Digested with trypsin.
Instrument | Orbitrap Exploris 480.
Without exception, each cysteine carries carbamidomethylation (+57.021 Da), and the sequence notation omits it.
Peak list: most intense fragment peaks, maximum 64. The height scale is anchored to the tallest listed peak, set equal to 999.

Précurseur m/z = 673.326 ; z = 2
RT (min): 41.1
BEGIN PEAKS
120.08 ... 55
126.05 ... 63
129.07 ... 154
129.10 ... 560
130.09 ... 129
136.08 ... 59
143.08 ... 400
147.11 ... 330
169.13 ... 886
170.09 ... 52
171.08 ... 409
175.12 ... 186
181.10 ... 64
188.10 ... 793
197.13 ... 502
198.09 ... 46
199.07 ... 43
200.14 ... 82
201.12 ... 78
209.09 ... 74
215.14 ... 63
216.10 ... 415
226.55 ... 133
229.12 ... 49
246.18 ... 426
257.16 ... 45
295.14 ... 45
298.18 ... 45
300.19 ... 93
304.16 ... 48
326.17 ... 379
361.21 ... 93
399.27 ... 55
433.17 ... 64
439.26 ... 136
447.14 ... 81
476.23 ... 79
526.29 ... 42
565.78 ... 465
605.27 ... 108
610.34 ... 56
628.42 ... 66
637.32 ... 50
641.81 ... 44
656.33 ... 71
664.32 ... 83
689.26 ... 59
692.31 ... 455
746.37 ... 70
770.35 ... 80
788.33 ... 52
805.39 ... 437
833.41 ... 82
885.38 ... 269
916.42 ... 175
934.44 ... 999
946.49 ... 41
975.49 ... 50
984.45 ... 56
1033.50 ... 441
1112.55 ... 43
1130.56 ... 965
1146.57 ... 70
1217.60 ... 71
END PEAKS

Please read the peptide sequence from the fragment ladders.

Precursor m/z 673.326 at 2+ works out to 1344.637 Da neutral mass.

The y ions, taken from the C-terminus, build up from water plus a proton (19.018):
y1 147.11: +128.09 = K
y2 246.18: +99.07 = V
y3 361.21: +115.03 = D
y4 476.23: +115.02 = D
y5 605.27: +129.04 = E
y6 692.31: +87.04 = S
y7 805.39: +113.08 = L/I
y8 934.44: +129.05 = E
y9 1033.50: +99.06 = V
y10 1130.56: +97.06 = P
Gap between the last y ion and the whole peptide (MH+): 215.08 = possibly N + T, or Q + S

Putting the steps together: <gap 215.08>PVELSEDDVK. This is not a full sequence. L is written for L/I.

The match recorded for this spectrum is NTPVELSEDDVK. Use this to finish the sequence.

215.08 = NT (calculated 215.091)
Total: 1344.641 Da calculated, 1344.637 Da from the precursor.

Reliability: secure, 99%
Fragment ions: y1-H2O (129.10), y1-NH3 (130.09), y1 (147.11), int. PV-CO (169.13), a2 (188.10), int. PV (197.13), b2-H2O (198.09), b2-NH3 (199.07), int. LS (201.12), b2 (216.10), int. VE (229.12), y2 (246.18), b3-H2O (295.14), int. TPV (298.18), int. PVE (326.17), y3 (361.21), int. PVEL (439.26), int. SEDD (447.14), y4 (476.23), y10(2+) (565.78), y5 (605.27), b6-NH3 (637.32), prec-H2O(2+) (664.32), y6 (692.31), y7 (805.39), y8-H2O (916.42), y8 (934.44), y9 (1033.50), y10-H2O (1112.55), y10 (1130.56)